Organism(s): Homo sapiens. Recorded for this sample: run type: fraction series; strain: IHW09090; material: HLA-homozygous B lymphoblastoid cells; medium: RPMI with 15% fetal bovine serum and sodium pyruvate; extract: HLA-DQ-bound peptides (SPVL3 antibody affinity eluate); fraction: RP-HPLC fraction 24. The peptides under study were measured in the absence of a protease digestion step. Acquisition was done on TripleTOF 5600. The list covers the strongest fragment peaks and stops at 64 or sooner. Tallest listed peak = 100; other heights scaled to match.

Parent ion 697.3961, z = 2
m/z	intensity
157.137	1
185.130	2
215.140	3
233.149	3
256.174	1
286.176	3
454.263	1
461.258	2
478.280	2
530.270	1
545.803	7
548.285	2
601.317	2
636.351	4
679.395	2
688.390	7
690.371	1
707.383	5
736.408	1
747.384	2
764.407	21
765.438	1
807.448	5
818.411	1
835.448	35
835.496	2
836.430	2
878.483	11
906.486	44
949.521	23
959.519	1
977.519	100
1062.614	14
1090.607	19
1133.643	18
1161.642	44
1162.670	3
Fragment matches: 233.149 y2; 478.280 b4; 636.351 b6; 707.383 b7; 764.407 b8; 835.448 b9; 906.486 b10; 977.519 b11; 1090.607 b12; 545.803 b12^2; 1161.642 b13; 215.140 y2-H2O; 286.176 y3-H2O; 461.258 b4-NH3; 548.285 b5-NH3; 747.384 b8-NH3; 818.411 b9-NH3; 959.519 b11-H2O; 679.395 a7; 736.408 a8; 807.448 a9; 878.483 a10; 949.521 a11; 1062.614 a12; 1133.643 a13; 688.390 p-H2O^2; 185.130 internal-AL
Possible identities: {"[Gln->pyro-Glu]-QPLRSAAGAAALALT": "very strong, 99%"}
PTMs: cyclisation to pyroglutamate on the N-terminus
Molecular formula: C61H104N18O19
Theoretical neutral mass: 1392.7725 Da
Share of listed intensity explained: 96%
Cleavages seen: 9 of 14
Protein match: Tumor necrosis factor ligand superfamily member 9 (TNFSF9, P41273)
Protein positions: 168-182
Species: Homo sapiens
Order not fixed by the main ion series: Q1-R4, S5-A6, L14-T15